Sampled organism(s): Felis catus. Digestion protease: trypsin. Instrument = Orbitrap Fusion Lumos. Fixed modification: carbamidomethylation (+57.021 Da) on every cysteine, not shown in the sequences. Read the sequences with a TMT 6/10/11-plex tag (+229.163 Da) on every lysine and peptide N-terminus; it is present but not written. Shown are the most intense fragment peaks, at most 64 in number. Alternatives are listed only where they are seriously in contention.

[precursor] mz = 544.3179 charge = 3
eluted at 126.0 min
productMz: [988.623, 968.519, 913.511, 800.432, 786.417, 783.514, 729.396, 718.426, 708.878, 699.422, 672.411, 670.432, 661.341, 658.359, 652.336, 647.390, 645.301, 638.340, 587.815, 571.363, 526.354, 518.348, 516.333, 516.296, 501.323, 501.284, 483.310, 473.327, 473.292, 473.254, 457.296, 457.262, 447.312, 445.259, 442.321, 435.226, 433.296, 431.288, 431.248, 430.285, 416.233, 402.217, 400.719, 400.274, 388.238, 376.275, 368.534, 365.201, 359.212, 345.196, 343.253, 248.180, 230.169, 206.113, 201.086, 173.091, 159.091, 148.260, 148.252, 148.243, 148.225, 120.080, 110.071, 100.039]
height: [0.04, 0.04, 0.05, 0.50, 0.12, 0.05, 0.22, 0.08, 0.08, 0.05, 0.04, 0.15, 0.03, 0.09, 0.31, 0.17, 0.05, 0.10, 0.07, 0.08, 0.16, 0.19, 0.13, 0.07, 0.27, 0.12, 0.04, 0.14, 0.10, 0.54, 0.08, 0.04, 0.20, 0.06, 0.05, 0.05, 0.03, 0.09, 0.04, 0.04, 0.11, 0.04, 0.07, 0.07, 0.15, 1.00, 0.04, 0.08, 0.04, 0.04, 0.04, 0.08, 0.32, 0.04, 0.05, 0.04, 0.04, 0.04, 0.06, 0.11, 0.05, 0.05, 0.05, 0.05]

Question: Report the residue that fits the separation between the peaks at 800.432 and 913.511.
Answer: Measured gap 113.079 versus residue mass 113.084: a match to leucine or isoleucine (L/I).

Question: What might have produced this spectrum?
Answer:
#1 EADLAALAEAAK, high

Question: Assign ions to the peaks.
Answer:
ion	m/z
cleaved tag	230.17
b(1)	359.21
y(1)	376.28
y(2)-NH3	430.29
y(2)	447.31
y(3)-NH3	501.32
y(3)	518.35
y(4)	647.39
b(4)	658.36
y(5)	718.43
b(5)	729.40
b(6)	800.43
b(7)	913.51